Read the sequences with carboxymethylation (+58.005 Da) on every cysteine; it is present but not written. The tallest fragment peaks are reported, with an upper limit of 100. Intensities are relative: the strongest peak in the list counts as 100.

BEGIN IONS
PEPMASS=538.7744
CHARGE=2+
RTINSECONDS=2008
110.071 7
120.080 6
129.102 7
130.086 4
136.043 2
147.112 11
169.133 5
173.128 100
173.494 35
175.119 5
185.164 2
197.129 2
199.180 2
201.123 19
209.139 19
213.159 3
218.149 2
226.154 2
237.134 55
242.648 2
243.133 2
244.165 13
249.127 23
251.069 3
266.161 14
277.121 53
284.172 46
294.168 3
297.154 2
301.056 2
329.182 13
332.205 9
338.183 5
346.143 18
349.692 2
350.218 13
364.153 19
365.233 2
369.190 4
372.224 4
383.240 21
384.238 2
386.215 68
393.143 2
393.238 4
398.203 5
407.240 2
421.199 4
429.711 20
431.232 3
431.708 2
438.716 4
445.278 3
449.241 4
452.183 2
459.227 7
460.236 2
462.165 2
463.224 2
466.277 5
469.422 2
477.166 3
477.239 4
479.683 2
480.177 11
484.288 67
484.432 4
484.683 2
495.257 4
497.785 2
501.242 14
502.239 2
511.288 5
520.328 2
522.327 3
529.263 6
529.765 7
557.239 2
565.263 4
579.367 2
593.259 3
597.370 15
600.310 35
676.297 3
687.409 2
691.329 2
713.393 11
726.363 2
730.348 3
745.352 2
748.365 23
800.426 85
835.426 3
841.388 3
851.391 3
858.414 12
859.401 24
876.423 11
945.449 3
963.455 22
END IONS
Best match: IM(diox)SIVDPNR
P(correct): 0.90
Modifications: dioxidation on M2
Calculated monoisotopic mass: 1075.5332 Da
Bond coverage: 7 of 8
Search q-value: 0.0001
Measured neutral mass: 1075.534 Da
Order taken from the database: P7-N8
Annotation: 800.426 = y7, 386.215 = y3, 277.121 = b2, 600.310 = y5, 249.127 = a2, 963.455 = y8, 364.153 = b3, 346.143 = b3-H2O, 501.242 = y4, 713.393 = y6, 529.765 = p-H2O^2, 459.227 = b4-H2O, 175.119 = y1, 449.241 = a4, 369.190 = y3-NH3, 477.239 = b4, 945.449 = y8-H2O, 463.224 = internal-M(diox)SIV, 691.329 = b6

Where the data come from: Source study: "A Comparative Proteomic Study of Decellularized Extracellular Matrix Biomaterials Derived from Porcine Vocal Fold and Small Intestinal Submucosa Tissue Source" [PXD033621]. Origin (species): Sus scrofa. Sample details: material: small intestinal submucosa; treatment: decellularized (commercial). Digestion of the proteins employed trypsin. Note that the instrument was Orbitrap Fusion.